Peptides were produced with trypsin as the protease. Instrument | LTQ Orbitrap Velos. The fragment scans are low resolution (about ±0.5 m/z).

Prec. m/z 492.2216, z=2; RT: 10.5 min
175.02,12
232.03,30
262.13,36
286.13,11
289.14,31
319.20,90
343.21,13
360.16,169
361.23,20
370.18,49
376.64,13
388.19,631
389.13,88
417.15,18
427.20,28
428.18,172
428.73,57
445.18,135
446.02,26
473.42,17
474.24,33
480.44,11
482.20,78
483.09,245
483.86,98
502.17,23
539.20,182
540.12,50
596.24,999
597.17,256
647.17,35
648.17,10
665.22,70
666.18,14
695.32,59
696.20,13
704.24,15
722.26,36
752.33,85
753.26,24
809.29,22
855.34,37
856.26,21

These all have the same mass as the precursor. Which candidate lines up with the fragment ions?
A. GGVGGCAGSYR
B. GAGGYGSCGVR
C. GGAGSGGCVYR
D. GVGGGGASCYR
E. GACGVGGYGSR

The answer is E, GACGVGGYGSR. b and y ions matched in the spectrum: 4 for A, 5 for B, 4 for C, 2 for D and 19 for E.

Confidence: very strong, 99%
Fragment ions: b3 at 232.03 | y2 at 262.13 | b4 at 289.14 | y3 at 319.20 | a5 at 360.16 | b5-H2O at 370.18 | b5 at 388.19 | b5 M+1 at 389.13 | b6-H2O at 427.20 | y9²⁺ at 428.18 | b6 at 445.18 | b6 M+1 at 446.02 | a7 at 474.24 | y4 at 482.20 | precursor-H2O²⁺ at 483.09 | b7 at 502.17 | y5 at 539.20 | y5 M+1 at 540.12 | y6 at 596.24 | y6 M+1 at 597.17 | b8-H2O at 647.17 | b8-H2O M+1 at 648.17 | b8 at 665.22 | b8 M+1 at 666.18 | y7 at 695.32 | y7 M+1 at 696.20 | b9-H2O at 704.24 | b9 at 722.26 | y8 at 752.33 | y8 M+1 at 753.26 | b10 at 809.29 | y9 at 855.34 | y9 M+1 at 856.26